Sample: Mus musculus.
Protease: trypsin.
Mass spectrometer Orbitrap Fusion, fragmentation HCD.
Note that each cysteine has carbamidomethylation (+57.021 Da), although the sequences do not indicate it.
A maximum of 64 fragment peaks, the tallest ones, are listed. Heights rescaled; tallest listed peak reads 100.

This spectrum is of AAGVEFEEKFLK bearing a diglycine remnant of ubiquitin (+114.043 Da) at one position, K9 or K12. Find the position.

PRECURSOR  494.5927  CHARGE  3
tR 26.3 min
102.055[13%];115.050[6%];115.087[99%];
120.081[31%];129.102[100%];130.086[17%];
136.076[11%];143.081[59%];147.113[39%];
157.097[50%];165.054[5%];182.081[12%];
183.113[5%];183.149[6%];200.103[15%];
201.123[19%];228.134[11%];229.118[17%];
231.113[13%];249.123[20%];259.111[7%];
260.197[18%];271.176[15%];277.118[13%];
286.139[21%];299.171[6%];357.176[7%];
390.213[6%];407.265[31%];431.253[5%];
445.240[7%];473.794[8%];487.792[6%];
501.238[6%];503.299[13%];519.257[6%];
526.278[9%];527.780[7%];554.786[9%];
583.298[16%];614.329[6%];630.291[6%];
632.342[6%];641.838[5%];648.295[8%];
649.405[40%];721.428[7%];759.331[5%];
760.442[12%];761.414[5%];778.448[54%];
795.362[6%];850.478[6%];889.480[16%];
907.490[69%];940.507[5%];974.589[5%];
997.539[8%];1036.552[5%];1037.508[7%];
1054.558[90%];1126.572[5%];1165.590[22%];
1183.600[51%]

For y1 at 147.113, y2 at 260.197 and y3 at 407.265, K9 gives a match and placement on K12 gives none. Modification site K9, peptide AAGVEFEEK[GG]FLK.

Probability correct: 0.99
Labelled peaks: y1 (147.113), y2 (260.197), y3 (407.265), y4 (649.405), y5 (778.448), y6 (907.490), y7 (1054.558), y7^2 (527.780), y8 (1183.600), y9^2 (641.838), b2 (143.081), b3 (200.103), b4 (299.171), y1-H2O (129.102), y1-NH3 (130.086), y5-H2O (760.442), y5-NH3 (761.414), y6-H2O (889.480), y6-H2O^2 (445.240), y7-H2O (1036.552), y8-H2O (1165.590), y8-H2O^2 (583.298), a2 (115.087), a4 (271.176), int GV (157.097), int VE-CO (201.123), int AGV (228.134), int VE (229.118), int EF-CO (249.123), int EF (277.118), int GVE (286.139), int AGVE (357.176), int K[GG]F (390.213), int K[GG]FL (503.299), int EK[GG]F (519.257), int EK[GG]FL (632.342), int FEEK[GG] (648.295), Imm-E (102.055), Imm-F (120.081)